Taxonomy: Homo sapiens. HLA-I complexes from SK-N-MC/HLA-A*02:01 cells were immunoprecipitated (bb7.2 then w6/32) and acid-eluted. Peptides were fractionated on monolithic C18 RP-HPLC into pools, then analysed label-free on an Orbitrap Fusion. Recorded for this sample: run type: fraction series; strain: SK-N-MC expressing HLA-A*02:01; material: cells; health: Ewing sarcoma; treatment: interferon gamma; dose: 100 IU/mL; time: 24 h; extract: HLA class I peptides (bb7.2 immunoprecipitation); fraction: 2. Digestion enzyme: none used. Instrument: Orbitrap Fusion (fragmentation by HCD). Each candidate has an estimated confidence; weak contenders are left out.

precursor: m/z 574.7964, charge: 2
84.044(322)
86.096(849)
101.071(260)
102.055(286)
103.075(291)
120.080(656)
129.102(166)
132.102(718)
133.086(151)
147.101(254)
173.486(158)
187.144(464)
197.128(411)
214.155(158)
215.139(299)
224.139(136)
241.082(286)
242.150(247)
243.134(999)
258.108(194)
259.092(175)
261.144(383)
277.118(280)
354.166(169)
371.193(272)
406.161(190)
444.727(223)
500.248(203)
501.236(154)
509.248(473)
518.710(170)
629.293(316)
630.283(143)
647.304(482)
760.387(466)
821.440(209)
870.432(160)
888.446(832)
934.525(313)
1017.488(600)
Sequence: QLFEELQEL
Match probability: 0.99
Mods: none
Theoretical neutral mass: 1147.5761 Da
Share of listed intensity explained: 71%
Backbone bonds with an ion: 5 of 8
Source protein: Heme oxygenase 1 (HMOX1, P09601)
Residues: 212-220
Protein's organism: Homo sapiens
Measured neutral mass: 1147.578 Da
Order not fixed by the main ion series: Q1-L2, F3-E5
Annotation: 243.134 y2-18, 86.096 Imm-L/I, 888.446 b7, 132.102 y1, 120.080 Imm-F, 1017.488 b8, 647.304 b5, 760.387 b6, 261.144 y2, 84.044 Imm-E-18, 629.293 b5-18, 102.055 Imm-E, 241.082 int. EE-18, 277.118 int. FE, 371.193 y3-18, 101.071 a1, 242.150 b2, 500.248 b4-18, 258.108 int. QE, 406.161 int. FEE, 259.092 int. EE, 870.432 b7-18, 214.155 a2, 501.236 b4-17, 224.139 b2-18